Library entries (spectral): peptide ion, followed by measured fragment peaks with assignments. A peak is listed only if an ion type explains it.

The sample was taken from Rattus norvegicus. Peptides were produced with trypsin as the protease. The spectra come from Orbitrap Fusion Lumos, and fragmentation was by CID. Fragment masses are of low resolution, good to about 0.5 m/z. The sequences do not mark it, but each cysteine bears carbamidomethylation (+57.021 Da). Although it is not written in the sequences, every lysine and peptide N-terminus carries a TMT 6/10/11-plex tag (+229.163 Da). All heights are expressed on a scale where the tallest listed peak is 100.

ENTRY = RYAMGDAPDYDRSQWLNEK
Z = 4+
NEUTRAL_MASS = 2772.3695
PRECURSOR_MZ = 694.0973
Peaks
    mz:376.18 int:8 y1
    mz:462.40 int:100 b6(2+)
    mz:497.93 int:9 b7(2+)
    mz:505.23 int:4 y2
    mz:603.65 int:24 b9(2+)
    mz:619.37 int:17 y3
    mz:645.50 int:19 y8(2+)
    mz:685.29 int:3 b10(2+)
    mz:732.42 int:4 y4
    mz:784.57 int:35 y10(2+)
    mz:842.06 int:10 y11(2+)
    mz:890.64 int:28 y12(2+)
    mz:906.38 int:3 b6-NH3
    mz:923.45 int:7 b6
    mz:926.16 int:65 y13(2+)
    mz:928.55 int:2 b14(2+)
    mz:977.42 int:3 b7-NH3
    mz:994.51 int:3 b7
    mz:1133.52 int:3 y7
//
Match confidence: 99%